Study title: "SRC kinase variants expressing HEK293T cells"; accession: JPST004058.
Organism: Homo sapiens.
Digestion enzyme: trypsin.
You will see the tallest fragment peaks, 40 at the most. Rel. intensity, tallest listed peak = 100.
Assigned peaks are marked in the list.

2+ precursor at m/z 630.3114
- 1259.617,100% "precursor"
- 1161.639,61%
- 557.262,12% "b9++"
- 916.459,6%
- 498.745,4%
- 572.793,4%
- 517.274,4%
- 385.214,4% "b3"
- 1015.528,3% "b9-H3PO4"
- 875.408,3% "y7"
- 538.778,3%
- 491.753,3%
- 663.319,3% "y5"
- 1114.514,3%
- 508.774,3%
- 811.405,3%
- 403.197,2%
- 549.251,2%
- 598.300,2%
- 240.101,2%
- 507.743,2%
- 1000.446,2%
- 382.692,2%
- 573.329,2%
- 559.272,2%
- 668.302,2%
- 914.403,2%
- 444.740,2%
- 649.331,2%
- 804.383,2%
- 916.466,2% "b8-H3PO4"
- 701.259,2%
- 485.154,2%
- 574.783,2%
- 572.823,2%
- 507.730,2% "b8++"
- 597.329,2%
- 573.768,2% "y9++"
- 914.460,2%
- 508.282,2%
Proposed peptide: LRDPDS[Phospho]HIVK
Certainty: high
Modified residues: phosphorylation on S6
Calculated monoisotopic mass: 1258.6071 Da
Precursor mass error: +0.9 ppm
Explained intensity: 49%
Precursor neutral mass: 1258.608 Da
Order not fixed by the main ion series: R2-D3, P4-D5, S6-I8